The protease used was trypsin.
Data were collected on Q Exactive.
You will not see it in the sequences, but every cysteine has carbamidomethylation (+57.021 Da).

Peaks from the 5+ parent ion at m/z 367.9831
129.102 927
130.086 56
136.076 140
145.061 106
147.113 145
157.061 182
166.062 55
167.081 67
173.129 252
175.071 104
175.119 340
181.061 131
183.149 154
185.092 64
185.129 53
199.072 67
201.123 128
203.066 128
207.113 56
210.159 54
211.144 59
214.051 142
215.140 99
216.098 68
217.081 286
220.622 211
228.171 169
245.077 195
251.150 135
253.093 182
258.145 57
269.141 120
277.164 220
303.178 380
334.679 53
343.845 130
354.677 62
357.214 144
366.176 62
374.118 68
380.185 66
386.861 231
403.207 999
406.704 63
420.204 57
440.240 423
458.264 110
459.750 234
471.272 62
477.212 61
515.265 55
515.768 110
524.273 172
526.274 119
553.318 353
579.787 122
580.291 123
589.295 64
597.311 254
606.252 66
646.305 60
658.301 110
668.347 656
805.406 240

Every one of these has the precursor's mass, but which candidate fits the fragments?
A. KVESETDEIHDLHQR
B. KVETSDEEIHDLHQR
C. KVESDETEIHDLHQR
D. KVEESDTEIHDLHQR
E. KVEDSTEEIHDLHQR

Option: B; peptide: KVETSDEEIHDLHQR.

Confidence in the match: high, 99%
Fragment ions:
175.119	y1 +R
303.178	y2 +Q
440.240	y3 +H
220.622	y3++
553.318	y4 +L
277.164	y4++
668.347	y5 +D
334.679	y5++
805.406	y6 +H
403.207	y6++
269.141	y6+++
459.750	y7++ +I
524.273	y8++ +E
646.305	y10++ +DE
228.171	b2 +KV
357.214	b3 +E
458.264	b4 +T
515.265	y8-H2O++
579.787	y9-H2O++
210.159	b2-H2O
211.144	b2-NH3
175.071	int SD-CO
203.066	int SD
217.081	int DE-CO
245.077	int DE
251.150	int IH
253.093	int HD
366.176	int IHD
374.118	int DEE
580.291	y9-H2O++ isotope